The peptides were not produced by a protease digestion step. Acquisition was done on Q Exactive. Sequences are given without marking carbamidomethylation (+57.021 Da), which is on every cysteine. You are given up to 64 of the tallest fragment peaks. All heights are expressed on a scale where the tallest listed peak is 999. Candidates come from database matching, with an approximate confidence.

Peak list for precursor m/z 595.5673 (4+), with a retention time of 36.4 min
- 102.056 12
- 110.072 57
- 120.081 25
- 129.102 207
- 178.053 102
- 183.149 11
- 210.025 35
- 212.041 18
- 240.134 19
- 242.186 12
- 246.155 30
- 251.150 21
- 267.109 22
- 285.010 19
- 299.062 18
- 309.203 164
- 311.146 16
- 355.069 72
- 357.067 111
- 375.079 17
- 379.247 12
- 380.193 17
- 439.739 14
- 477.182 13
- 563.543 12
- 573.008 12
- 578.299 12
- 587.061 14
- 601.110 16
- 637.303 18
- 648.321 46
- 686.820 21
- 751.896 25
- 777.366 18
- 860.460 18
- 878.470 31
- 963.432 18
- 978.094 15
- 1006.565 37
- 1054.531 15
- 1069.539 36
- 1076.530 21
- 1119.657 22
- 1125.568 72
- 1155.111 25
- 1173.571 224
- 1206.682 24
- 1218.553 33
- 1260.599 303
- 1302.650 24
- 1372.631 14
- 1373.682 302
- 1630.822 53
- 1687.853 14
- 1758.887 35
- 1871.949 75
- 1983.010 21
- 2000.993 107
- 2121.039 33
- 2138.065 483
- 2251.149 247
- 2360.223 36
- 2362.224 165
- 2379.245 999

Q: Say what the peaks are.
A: 246.155 = y2+, 648.321 = y5+, 777.366 = y6+, 963.432 = y8+, 1076.530 = y9+, 1173.571 = y10+, 1260.599 = y11+, 1373.682 = y12+, 1630.822 = y14+, 1758.887 = y15+, 1871.949 = y16+, 2000.993 = y17+, 2138.065 = y18+, 1069.539 = y18++, 2251.149 = y19+, 563.543 = y19++++, 242.186 = b2+, 379.247 = b3+, 878.470 = b7+, 439.739 = b7++, 1006.565 = b8+, 1119.657 = b9+, 1206.682 = b10+, 1983.010 = y17-H2O+, 2121.039 = y18-NH3+, 860.460 = b7-H2O+, 2379.245 = p+, 251.150 = int. LH, 267.109 = int. HE, 380.193 = int. LHE, 102.056 = immonium E, 110.072 = immonium H

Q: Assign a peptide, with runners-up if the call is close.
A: KLHELQEKLSPLGEEMRDRA
P(correct): 0.99
Not ruled out: none in contention